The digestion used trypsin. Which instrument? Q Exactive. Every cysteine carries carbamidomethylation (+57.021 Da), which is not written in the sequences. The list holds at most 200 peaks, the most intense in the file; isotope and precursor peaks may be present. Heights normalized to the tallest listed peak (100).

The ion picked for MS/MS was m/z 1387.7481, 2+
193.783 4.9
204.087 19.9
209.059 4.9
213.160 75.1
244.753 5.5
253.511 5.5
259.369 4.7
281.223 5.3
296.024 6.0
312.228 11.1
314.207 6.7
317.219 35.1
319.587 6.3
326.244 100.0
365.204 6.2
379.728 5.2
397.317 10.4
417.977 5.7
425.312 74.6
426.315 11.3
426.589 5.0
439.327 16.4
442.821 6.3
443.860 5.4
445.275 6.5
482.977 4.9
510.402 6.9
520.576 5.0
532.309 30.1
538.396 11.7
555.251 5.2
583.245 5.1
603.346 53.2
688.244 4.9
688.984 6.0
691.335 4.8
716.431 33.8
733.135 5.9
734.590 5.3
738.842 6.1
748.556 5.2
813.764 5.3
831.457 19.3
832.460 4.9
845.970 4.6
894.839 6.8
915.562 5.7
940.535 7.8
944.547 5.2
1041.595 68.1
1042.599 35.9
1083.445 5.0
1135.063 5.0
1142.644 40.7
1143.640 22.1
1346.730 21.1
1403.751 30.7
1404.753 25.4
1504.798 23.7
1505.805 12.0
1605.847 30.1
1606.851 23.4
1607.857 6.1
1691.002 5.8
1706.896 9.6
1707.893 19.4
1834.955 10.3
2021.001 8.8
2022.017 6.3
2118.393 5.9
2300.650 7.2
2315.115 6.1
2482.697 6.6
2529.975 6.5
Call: VLIVITDGEQTTTGGFTPLDIASQGIK (very high, 99%)
Modified residues: none
Molecular formula: C123H204N30O42
Calculated mass: 2773.4749 Da
Precursor mass error: +2.4 ppm
Explained intensity: 79%
Backbone bonds with an ion: 20 of 26
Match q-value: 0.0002
Fragment annotation:
| m/z | ion |
|---|---|
| 326.244 | b3 |
| 213.160 | b2 |
| 425.312 | b4 |
| 1041.595 | y10 |
| 603.346 | y6 |
| 1142.644 | y11 |
| 1042.599 | y10 13C |
| 317.219 | y3 |
| 716.431 | y7 |
| 1403.751 | y14 |
| 1605.847 | y16 |
| 532.309 | y5 |
| 1404.753 | y14 13C |
| 1504.798 | y15 |
| 1606.851 | y16 13C |
| 1143.640 | y11 13C |
| 1346.730 | y13 |
| 1707.893 | y17 13C |
| 831.457 | y8 |
| 439.327 | int LIVI |
| 1505.805 | y15 13C |
| 538.396 | b5 |
| 426.315 | b4 13C |
| 397.317 | a4 |
| 1834.955 | y18 |
| 1706.896 | y17 |
| 2021.001 | y20 |
| 940.535 | b9 |
| 510.402 | a5 |
| 314.207 | int VIT |
| 445.275 | y4 |
| 2022.017 | y20 13C |
| 1607.857 | y16 13C2 |
| 944.547 | y9 |
| 832.460 | y8 13C |